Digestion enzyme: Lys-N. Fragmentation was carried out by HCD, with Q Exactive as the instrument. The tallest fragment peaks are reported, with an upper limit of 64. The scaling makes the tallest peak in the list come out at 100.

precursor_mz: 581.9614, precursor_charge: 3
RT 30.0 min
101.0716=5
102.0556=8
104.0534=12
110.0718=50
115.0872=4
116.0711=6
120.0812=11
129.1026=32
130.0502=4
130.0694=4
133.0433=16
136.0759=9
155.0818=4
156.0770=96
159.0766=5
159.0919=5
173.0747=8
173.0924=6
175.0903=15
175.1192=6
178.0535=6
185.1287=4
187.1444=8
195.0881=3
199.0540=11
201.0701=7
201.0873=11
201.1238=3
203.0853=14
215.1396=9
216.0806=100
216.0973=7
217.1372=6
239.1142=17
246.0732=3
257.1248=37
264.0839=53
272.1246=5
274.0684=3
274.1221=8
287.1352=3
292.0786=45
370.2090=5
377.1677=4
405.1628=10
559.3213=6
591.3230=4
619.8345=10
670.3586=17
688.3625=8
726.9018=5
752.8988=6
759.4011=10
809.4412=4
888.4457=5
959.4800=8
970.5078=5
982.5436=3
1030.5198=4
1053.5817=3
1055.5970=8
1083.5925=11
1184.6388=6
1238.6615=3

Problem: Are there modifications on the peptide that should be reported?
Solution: Yes. Modification entry: carbamidomethylation on C1.

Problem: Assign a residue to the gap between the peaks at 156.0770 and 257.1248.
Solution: gap=101.0478; residue=threonine (T); residue mass=101.0477

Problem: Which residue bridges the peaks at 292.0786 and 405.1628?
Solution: The difference is 113.0842, which corresponds to leucine or isoleucine (L/I), residue mass 113.0841.

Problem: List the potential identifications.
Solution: C(+57.02)MITGGANTGRVGVITH - confident, 99%

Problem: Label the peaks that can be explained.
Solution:
y1	156.0770
a2	264.0839
imm H	110.0718
b2	292.0786
y2	257.1248
y2-H2O	239.1142
y14++	670.3586
a1	133.0433
imm M	104.0534
y13++	619.8345
b3	405.1628
internal IT	215.1396
internal IT-CO	187.1444
internal NT	216.0973
internal TG	159.0766
y3	370.2090
y15++	726.9018
a3	377.1677
y12++	591.3230
y10	1053.5817
y13	1238.6615
b2-H2O	274.0684
internal ANT	287.1352

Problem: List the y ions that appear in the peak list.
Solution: y1, y2, y3, y10, y12, y13, y14 and y15.

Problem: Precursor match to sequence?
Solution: The calculated value is m/z 581.9591, and the resulting error is +3.9 ppm.

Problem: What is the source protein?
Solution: S4 RNA-binding domain-containing protein (A0A1I8J519), residues 487 to 503; the same sequence is also encoded elsewhere (other genes: 3).